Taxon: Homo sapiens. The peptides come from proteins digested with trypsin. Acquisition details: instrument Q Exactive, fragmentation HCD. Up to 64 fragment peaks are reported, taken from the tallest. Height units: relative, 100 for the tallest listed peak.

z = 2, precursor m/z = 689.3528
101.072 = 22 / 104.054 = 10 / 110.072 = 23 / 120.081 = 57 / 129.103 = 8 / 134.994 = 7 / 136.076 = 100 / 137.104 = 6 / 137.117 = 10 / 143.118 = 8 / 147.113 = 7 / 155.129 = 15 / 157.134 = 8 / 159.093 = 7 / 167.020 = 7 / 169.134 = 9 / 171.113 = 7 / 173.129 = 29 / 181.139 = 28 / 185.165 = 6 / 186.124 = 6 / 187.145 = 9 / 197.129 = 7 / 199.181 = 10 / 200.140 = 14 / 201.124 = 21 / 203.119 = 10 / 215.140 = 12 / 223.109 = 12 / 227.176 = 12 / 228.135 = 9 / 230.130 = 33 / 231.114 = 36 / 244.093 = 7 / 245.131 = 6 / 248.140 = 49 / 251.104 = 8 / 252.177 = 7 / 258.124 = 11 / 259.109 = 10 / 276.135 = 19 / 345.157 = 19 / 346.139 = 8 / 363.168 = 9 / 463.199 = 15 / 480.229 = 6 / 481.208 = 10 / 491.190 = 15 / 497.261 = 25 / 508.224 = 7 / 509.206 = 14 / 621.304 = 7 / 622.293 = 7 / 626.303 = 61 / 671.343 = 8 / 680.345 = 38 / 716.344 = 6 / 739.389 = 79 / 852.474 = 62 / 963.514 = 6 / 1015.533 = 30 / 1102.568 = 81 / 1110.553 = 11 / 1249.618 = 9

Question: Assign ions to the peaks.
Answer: y1 +R[Label:13C(6)] (181.139), y2 +A (252.177), y4 +NM (497.261), y5 +E (626.303), y6 +I (739.389), y7 +L (852.474), y8 +Y (1015.533), y9 +S (1102.568), b2 +QF (276.135), b3 +S (363.168), b2-H2O (258.124), b2-NH3 (259.109), b3-H2O (345.157), b3-NH3 (346.139), b4-H2O (508.224), b4-NH3 (509.206), b5-H2O (621.304), b5-NH3 (622.293), a1 (101.072), a2 (248.140), parent-H2O 2+ (680.345), internal LI-CO (199.181), internal SY-CO (223.109), internal LI (227.176), internal EN (244.093), internal SY (251.104), immonium M (104.054), immonium F (120.081), immonium Y (136.076)

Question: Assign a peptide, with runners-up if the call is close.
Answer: QFSYLIENMAR[Label:13C(6)]
Match probability: 0.99

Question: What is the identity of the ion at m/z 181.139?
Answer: m/z 181.139 is y1: the last residue (R), charge 1+.

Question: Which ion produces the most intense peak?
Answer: Peak at m/z 136.076, assigned immonium Y: the immonium ion of tyrosine.